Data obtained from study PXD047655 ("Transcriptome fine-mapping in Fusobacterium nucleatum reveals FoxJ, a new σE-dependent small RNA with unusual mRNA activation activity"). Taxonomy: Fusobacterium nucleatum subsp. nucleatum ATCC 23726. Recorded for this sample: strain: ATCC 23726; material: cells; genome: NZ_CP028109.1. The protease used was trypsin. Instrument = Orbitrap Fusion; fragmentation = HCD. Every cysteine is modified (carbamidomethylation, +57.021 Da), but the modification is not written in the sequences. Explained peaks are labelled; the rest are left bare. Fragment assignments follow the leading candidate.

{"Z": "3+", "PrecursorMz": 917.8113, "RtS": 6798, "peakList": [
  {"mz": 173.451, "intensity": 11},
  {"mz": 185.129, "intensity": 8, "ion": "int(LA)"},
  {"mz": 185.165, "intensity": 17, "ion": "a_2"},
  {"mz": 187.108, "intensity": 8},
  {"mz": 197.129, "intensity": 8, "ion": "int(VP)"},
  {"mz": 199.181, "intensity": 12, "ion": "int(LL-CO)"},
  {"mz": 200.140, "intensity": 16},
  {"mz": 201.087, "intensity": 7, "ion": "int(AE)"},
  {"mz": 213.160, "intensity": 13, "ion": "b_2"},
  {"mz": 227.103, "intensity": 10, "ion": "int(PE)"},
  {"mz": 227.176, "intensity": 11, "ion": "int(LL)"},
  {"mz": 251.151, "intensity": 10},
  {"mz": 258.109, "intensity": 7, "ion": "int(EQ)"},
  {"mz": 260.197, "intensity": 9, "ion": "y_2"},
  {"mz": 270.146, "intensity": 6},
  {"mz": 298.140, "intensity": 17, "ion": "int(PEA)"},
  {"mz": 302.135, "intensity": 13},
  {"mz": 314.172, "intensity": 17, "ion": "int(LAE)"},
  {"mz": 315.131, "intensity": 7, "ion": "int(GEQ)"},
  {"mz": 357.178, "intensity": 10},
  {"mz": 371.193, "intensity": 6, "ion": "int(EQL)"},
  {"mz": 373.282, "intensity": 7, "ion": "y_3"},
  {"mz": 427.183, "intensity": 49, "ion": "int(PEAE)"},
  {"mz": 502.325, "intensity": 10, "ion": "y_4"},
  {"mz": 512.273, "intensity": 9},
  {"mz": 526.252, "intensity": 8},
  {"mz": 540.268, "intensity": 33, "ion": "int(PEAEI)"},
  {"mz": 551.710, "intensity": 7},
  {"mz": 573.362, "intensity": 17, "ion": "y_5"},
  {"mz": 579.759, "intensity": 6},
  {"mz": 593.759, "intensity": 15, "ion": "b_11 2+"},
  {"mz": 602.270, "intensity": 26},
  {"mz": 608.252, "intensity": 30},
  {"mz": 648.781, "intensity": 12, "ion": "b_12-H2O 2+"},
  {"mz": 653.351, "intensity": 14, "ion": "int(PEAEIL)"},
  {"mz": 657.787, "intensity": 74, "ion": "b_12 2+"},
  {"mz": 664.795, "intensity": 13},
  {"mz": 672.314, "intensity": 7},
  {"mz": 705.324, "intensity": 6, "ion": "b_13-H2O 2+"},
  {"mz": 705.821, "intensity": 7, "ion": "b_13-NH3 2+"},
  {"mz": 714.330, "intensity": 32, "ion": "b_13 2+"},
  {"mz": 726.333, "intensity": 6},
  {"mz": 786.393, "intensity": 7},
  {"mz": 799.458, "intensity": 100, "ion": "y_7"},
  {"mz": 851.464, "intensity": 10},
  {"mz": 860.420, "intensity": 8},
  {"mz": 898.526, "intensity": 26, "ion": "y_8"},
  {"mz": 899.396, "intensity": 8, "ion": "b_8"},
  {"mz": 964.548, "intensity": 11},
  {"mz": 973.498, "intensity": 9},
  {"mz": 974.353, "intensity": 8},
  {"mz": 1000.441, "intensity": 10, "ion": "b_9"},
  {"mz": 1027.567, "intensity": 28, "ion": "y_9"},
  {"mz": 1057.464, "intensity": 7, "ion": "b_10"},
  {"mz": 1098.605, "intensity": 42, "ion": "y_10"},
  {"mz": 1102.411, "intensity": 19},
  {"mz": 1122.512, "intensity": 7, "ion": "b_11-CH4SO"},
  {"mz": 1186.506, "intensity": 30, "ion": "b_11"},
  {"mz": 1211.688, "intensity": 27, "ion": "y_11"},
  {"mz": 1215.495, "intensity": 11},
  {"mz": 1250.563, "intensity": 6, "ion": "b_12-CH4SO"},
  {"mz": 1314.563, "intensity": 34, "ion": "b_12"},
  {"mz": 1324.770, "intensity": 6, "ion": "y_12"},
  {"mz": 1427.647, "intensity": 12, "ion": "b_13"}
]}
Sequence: VLGM(ox)DHTETGEQLLLAEVPEAEILK, confident, 99%
PTMs: oxidation on M4
Elemental formula: C120H199N29O42S
Monoisotopic mass: 2750.4048 Da
Mass error: +2.6 ppm
Intensity explained: 74%
Cleavages seen: 16 of 24
Protein match: Elongation factor G (fusA, D5REM4)
Residues: 625-649